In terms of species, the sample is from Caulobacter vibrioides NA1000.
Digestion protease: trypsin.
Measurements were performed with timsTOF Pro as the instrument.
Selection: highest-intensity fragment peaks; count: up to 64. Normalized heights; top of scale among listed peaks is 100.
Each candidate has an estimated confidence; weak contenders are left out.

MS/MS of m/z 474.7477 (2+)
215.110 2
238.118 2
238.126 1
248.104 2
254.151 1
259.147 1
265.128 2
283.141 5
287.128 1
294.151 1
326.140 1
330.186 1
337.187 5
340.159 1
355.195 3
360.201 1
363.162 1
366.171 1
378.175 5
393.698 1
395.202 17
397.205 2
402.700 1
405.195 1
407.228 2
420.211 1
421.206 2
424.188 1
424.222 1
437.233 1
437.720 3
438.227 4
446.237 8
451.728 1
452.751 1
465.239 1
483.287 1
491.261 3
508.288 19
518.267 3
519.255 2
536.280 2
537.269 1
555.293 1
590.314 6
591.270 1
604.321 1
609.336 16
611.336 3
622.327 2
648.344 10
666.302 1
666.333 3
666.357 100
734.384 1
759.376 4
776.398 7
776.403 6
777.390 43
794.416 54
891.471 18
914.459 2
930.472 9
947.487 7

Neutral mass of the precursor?
In daltons, 947.481, from (m/z − 1.00728) × 2.

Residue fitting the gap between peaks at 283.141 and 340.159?
The gap amounts to 57.018; the matching residue is glycine (G) at residue mass 57.021.

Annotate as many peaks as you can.
  265.13 b3-H2O
  283.14 b3
  340.16 b4
  378.18 y3-NH3
  395.20 y3
  437.23 y8-H2O(2+)
  446.24 y8(2+)
  491.26 y4-NH3
  508.29 y4
  536.28 b6-H2O
  537.27 b6-NH3
  609.34 y5
  648.34 y6-H2O
  666.36 y6
  776.40 y7-H2O
  777.39 y7-NH3
  794.42 y7
  891.47 y8

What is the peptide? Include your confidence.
{"GPQGTLYGR": "near certain, 99%"}

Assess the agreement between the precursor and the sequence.
Calc. m/z 474.7485, error -1.7 ppm.

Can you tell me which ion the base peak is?
The peak at m/z 666.357 is the ion y6, which here means the last 6 residues (GTLYGR), charge 1+.

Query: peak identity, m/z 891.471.
m/z 891.471 is due to y8, that is, the last 8 residues (PQGTLYGR), charge 1+.